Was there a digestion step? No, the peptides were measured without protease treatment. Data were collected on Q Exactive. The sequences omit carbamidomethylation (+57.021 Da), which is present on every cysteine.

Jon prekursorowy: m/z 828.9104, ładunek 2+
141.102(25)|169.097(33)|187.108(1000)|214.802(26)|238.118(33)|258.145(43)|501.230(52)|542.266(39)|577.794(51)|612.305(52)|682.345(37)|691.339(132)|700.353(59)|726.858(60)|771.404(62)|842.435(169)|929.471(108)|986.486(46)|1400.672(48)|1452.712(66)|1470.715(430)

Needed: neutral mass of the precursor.
1655.806 Da, i.e. (m/z − 1.00728) × 2.

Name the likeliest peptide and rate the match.
ADKADKAAASGPASASAPA (very high)

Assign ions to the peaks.
m/z 187.108: y2
m/z 1470.715: b17
m/z 842.435: b9
m/z 691.339: b16-H2O^2
m/z 929.471: b10
m/z 1452.712: b17-H2O
m/z 771.404: b8
m/z 726.858: b17-H2O^2
m/z 700.353: b7
m/z 501.230: b5
m/z 612.305: b6-NH3
m/z 577.794: b13^2
m/z 986.486: b11
m/z 258.145: y3
m/z 542.266: b12^2
m/z 682.345: b7-H2O
m/z 169.097: y2-H2O